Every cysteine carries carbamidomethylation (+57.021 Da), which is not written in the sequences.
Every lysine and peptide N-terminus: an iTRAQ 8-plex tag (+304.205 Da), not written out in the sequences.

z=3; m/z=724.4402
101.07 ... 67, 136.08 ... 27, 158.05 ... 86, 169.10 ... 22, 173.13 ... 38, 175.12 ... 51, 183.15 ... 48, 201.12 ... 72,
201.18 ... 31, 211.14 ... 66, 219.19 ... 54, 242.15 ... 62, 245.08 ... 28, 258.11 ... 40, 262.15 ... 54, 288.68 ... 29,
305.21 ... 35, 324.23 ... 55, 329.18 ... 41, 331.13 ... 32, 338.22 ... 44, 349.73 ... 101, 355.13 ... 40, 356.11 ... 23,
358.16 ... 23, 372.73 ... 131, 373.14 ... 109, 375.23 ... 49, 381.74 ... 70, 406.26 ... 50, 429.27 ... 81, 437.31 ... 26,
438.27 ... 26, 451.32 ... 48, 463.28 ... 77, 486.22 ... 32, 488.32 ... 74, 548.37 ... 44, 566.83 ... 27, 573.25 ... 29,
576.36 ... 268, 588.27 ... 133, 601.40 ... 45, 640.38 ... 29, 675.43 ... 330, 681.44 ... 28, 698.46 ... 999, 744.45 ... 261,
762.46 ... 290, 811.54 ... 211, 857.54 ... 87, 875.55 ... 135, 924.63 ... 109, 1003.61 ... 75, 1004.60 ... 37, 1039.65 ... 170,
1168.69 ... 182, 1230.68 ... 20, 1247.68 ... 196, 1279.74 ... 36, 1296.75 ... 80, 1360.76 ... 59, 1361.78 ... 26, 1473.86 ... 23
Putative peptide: TGLVSLQEDLLPLLISR (confidence 99%)
Mods: only the fixed ones
Chemical formula: C91[13C]7H171N24[15N]O29
Cleavages seen: 16 of 16
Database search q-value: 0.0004
Protein: Translation initiation factor eIF2B subunit gamma (PHATR_46656, B5Y3C7)
Residues: 302-318
Order not shown by the fragments: none
Annotation: y1 (175.12), y2 (262.15), y3 (375.23), y4 (488.32), y5 (601.40), y6 (698.46), y6++ (349.73), y7 (811.54), y8 (924.63), y9 (1039.65), y10 (1168.69), y11 (1296.75), b1 (406.26), b2 (463.28), b3 (576.36), b4 (675.43), b5 (762.46), b6 (875.55), b7 (1003.61), b9 (1247.68), b10 (1360.76), b11 (1473.86), y6-NH3 (681.44), y11-NH3 (1279.74), b5-H2O (744.45), b6-H2O (857.54), a3 (548.37), SL-CO internal (173.13), LP-CO internal (183.15), SL internal (201.12), LP internal (211.14), LQ internal (242.15), ED internal (245.08), QE internal (258.11), LLP internal (324.23), SLQ internal (329.18), QED-H2O internal (355.13), QED internal (373.14), LLPL internal (437.31), LQED internal (486.22), immonium Q (101.07), whole tag (305.21)

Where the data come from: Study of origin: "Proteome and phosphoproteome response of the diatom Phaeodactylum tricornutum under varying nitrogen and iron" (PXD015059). Sample from Phaeodactylum tricornutum. Conditions of this sample: material: cells. Protease used: trypsin. What were the spectra measured on? LTQ Orbitrap Velos.